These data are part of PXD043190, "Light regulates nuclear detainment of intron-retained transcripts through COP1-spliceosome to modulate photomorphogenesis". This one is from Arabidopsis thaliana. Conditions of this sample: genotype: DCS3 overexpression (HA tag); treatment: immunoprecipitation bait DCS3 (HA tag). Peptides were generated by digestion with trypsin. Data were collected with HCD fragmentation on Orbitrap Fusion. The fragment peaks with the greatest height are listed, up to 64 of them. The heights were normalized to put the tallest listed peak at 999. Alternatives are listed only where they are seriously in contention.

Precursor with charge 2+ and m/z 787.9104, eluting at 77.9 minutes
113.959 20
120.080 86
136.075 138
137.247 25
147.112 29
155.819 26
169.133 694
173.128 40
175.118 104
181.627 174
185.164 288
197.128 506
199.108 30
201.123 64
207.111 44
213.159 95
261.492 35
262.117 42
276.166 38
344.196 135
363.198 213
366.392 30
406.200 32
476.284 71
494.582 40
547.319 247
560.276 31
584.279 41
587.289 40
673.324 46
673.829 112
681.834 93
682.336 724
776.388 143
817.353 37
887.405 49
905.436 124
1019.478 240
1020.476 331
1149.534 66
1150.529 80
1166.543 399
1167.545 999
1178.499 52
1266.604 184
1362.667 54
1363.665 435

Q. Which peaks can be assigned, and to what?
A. 175.118 is y1 | 276.166 is y2 | 363.198 is y3 | 476.284 is y4 | 547.319 is y5 | 776.388 is y7 | 905.436 is y8 | 1019.478 is y9 | 1166.543 is y10 | 1362.667 is y12 | 681.834 is y12^2 | 213.159 is b2 | 1149.534 is y10-17 | 673.324 is y12-17^2 | 185.164 is a2 | 344.196 is internal PVF | 120.080 is imm(F) | 1150.529 is y10-17 isotope

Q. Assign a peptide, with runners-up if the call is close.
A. VIPVFNENDAISTR, probability 0.99

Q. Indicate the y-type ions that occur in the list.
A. y1, y2, y3, y4, y5, y7, y8, y9, y10 and y12.

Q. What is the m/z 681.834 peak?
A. That peak, m/z 681.834, is y12^2: the last 12 residues (PVFNENDAISTR), charge 2+.

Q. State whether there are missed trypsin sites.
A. No.